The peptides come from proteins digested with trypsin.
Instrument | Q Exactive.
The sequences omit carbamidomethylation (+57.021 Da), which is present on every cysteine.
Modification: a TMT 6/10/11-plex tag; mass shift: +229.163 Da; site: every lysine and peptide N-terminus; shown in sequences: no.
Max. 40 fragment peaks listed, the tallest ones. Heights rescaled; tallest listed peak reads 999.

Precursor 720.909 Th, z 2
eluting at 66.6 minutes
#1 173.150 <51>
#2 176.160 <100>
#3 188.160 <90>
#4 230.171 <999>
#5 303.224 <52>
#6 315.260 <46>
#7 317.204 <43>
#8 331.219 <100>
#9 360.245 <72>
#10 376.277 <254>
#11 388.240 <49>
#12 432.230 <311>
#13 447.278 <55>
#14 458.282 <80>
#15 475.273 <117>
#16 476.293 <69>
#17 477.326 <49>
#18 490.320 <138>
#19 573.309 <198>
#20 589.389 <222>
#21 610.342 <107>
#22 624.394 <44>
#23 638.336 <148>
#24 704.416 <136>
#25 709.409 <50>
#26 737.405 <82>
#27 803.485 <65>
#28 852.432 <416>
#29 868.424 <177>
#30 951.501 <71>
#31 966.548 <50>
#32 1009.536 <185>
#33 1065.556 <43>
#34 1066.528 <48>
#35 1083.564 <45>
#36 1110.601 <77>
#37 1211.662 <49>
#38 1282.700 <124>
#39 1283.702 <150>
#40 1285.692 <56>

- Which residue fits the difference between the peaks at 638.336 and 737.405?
  Subtraction gives 99.069, which matches the residue mass of valine (V) (99.068).

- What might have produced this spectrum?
  TGSYVDVNK
Chance of being right: 99%
Not ruled out: none in contention

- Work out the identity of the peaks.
  376.277 -> y1 | 490.320 -> y2 | 589.389 -> y3 | 704.416 -> y4 | 803.485 -> y5 | 966.548 -> y6 | 1110.601 -> y8 | 331.219 -> b1 | 388.240 -> b2 | 475.273 -> b3 | 638.336 -> b4 | 737.405 -> b5 | 852.432 -> b6 | 951.501 -> b7 | 303.224 -> a1 | 360.245 -> a2 | 447.278 -> a3 | 610.342 -> a4 | 709.409 -> a5 | 230.171 -> intact tag

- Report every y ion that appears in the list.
  y1, y2, y3, y4, y5, y6 and y8.

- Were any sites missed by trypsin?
  The peptide contains none.

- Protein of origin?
  Probable circularly permuted 1,3-beta-glucanase YJL171C (TOH1, P46992), residues 36 to 44.